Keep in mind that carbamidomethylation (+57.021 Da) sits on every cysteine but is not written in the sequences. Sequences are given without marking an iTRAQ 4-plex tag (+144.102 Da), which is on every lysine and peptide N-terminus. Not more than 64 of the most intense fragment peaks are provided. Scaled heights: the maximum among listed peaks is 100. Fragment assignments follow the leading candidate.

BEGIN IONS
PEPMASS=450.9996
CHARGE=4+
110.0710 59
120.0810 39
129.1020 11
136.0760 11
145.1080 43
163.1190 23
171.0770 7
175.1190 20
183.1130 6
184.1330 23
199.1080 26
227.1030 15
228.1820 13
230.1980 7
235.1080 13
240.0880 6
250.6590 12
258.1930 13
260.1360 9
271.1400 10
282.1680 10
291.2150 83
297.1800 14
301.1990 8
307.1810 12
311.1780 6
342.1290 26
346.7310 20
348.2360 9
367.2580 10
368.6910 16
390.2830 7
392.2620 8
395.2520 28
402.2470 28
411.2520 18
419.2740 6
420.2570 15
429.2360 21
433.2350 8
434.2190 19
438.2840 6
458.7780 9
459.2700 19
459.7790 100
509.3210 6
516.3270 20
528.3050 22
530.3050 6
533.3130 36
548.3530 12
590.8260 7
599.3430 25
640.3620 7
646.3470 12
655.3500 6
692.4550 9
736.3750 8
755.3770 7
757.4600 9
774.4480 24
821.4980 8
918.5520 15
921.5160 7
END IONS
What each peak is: 110.0710: immonium H, 120.0810: immonium F, 145.1080: tag ion, 199.1080: PE-28 internal, 227.1030: PE internal, 230.1980: a1, 258.1930: b1, 291.2150: y1, 311.1780: b4^2+, 342.1290: PED internal, 346.7310: y3^2+, 367.2580: a2, 368.6910: b5^2+, 395.2520: b2, 402.2470: y2-18, 411.2520: y4^2+, 420.2570: y2, 459.7790: y5^2+, 533.3130: y6^2+, 590.8260: y7^2+, 646.3470: y8-18^2+, 655.3500: y8^2+, 692.4550: y3, 736.3750: b5, 821.4980: y4, 918.5520: y5
Best match: LHPEDFPEKEK - confident, 99%
Theoretical neutral mass: 1799.9783 Da
Matched intensity: 58%
Bonds covered: 10 of 10
Order taken from the database: none

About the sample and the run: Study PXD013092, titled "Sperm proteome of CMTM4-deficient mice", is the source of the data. Source organism: Mus musculus. Sample conditions: material: sperm; itraq mix: Cmtm4 knockout and wild type. Digestion was done with trypsin. These spectra were measured on Q Exactive.